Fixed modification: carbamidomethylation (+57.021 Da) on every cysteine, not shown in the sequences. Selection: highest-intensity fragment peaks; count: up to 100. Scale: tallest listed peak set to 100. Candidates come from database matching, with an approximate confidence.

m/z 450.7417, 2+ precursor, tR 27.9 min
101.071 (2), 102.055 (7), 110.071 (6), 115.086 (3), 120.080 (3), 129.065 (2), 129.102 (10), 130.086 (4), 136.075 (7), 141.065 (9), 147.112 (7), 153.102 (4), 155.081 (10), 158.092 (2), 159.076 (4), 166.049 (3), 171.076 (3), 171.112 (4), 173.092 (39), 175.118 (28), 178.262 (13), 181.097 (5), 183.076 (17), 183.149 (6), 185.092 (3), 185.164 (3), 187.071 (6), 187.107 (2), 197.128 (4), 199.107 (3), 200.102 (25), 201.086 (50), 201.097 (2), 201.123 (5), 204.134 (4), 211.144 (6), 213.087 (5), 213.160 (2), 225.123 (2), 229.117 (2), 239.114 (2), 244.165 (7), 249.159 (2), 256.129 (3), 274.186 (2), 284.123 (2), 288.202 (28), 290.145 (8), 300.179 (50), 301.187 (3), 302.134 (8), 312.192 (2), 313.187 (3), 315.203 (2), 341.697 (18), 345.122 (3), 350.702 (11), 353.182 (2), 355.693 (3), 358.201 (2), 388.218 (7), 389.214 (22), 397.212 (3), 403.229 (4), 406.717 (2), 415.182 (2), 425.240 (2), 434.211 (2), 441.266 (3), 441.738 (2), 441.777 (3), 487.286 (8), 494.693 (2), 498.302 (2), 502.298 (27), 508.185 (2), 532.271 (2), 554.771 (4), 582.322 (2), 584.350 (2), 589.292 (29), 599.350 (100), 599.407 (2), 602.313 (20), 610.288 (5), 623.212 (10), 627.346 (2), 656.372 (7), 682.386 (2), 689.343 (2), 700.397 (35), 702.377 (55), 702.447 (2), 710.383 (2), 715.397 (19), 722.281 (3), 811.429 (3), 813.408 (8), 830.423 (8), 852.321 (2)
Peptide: AETPLVDR [very strong]
Modified residues: none | Theoretical neutral mass: 899.4712 Da | Backbone bonds with an ion: 6 of 7 | Protein match: Reticulon (RTN4, A0A096N0R3) | Order not shown by the fragments: A1-E2
Explained peaks: 599.350 (y5) | 201.086 (b2) | 300.179 (y5++) | 173.092 (a2) | 700.397 (y6) | 175.118 (y1) | 502.298 (y4) | 389.214 (y3) | 341.697 (y6-H2O++) | 183.076 (b2-H2O) | 350.702 (y6++) | 302.134 (b3) | 290.145 (y2) | 102.055 (immonium E) | 183.149 (internal-PL-CO) | 211.144 (internal-PL) | 181.097 (internal-TP-H2O) | 171.112 (internal-TP-CO) | 199.107 (internal-TP) | 185.164 (internal-LV-CO) | 811.429 (y7-H2O) | 284.123 (b3-H2O) | 213.160 (internal-LV) | 441.738 (precursor-H2O++) | 682.386 (y6-H2O) | 158.092 (y1-NH3) | 582.322 (y5-NH3) | 312.192 (internal-TPL) | 425.240 (internal-PLVD)

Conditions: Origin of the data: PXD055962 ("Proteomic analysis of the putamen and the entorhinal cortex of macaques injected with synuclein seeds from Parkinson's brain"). Sample conditions: organism: Papio (baboon). The sample was digested using trypsin. MS2 spectra: HCD, acquired on Orbitrap Fusion Lumos.